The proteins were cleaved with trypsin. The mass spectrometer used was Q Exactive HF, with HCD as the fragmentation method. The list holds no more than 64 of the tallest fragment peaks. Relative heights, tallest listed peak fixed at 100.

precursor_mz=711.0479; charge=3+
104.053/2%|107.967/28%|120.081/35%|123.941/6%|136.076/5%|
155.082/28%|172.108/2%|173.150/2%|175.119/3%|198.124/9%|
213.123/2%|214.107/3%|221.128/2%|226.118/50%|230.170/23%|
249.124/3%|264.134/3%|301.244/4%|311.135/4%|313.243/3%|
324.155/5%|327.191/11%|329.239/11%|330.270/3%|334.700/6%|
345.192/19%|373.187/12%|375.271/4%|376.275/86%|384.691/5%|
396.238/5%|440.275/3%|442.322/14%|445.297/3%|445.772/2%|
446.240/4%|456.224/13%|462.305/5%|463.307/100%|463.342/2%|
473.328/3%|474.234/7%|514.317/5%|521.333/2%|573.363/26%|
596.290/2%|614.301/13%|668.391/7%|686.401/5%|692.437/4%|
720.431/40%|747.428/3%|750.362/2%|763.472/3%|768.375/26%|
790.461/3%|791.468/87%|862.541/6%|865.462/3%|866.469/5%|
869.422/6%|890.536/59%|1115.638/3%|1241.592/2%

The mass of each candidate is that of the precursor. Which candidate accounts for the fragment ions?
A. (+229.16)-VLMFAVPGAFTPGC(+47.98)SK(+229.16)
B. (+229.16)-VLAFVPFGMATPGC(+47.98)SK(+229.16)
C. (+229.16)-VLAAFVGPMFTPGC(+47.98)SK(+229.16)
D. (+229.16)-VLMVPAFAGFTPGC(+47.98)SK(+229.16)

Answer: A

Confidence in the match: 0.90
Peak labels: {"immonium M": 104.053, "immonium F": 120.081, "internal-PG": 155.082, "internal-FT-28": 221.128, "internal-PGA": 226.118, "cleaved tag": 230.170, "internal-FT": 249.124, "a(1)": 301.244, "b(1)": 329.239, "internal-PGAF": 373.187, "y(1)": 376.275, "y(5)(2+)": 384.691, "b(2)": 442.322, "y(2)-18": 445.297, "y(2)": 463.307, "internal-PGAFT": 474.234, "b(3)": 573.363, "y(3)-18": 596.290, "y(3)": 614.301, "a(4)": 692.437, "b(4)": 720.431, "y(5)-18": 750.362, "a(5)": 763.472, "y(5)": 768.375, "b(5)": 791.468, "a(6)": 862.541, "y(6)": 869.422, "b(6)": 890.536, "b(9)": 1115.638, "y(10)": 1241.592}